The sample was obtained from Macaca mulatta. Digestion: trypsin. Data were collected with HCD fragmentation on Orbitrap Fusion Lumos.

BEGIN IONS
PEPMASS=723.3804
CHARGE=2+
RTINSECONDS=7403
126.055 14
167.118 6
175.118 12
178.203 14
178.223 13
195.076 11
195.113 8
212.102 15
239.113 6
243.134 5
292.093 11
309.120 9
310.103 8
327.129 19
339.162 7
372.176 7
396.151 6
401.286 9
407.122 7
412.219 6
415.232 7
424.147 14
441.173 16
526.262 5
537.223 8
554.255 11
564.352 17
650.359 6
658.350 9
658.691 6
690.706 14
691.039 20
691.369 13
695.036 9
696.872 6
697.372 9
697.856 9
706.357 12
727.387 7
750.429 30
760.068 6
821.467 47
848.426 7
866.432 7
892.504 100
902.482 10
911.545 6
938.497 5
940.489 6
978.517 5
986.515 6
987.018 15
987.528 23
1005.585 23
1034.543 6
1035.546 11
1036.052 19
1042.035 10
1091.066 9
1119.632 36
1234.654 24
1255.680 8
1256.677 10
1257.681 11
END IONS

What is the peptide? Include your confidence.
NPDNIAAWYLLR, probability 0.99

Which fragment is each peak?
y1 (175.12) | y3 (401.29) | y4 (564.35) | y5 (750.43) | y6 (821.47) | y7 (892.50) | y8 (1005.59) | y9 (1119.63) | y10 (1234.65) | b2 (212.10) | b3 (327.13) | b4 (441.17) | b5 (554.26) | b2-NH3 (195.08) | b3-H2O (309.12) | b3-NH3 (310.10) | b4-NH3 (424.15) | b5-NH3 (537.22) | a5 (526.26)

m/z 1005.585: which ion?
The ion y8 gives the peak at m/z 1005.585; it corresponds to the last 8 residues (IAAWYLLR), charge 1+.

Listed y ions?
y1, y3, y4, y5, y6, y7, y8, y9 and y10.

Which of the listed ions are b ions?
b2, b3, b4 and b5.